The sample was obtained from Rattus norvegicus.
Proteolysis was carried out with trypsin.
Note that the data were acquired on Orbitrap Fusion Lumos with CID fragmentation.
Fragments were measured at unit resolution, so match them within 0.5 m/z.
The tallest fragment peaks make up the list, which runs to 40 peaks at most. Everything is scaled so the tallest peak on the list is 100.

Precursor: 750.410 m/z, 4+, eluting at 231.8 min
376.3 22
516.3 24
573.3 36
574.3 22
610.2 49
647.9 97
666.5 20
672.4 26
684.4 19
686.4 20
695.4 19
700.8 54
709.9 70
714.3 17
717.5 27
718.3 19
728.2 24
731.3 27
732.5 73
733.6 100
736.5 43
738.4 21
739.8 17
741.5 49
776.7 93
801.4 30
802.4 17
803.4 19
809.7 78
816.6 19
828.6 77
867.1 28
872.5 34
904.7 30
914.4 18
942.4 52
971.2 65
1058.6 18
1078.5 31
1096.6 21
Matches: {"[TMT6plex]-QRGPDEEHLGILGPVIWAEVGDIIR": 0.99}
Modifications: a TMT 6/10/11-plex tag on the N-terminus | Elemental formula: C132[13C]4H217N36[15N]O39 | Bonds covered: 11 of 24 | Species: Rattus norvegicus
Identified fragments:
* 516.3 = y4
* 573.3 = y5
* 672.4 = y6
* 801.4 = y7
* 872.5 = y8
* 1058.6 = y9
* 684.4 = y12^2
* 731.3 = b11^2
* 816.6 = b13^2
* 914.4 = b15^2
* 610.2 = b15^3
* 971.2 = b16^2
* 647.9 = b16^3
* 709.9 = b17^3
* 776.7 = b19^3
* 809.7 = b20^3
* 828.6 = b21^3
* 904.7 = b23^3
* 942.4 = b24^3
* 802.4 = y7+i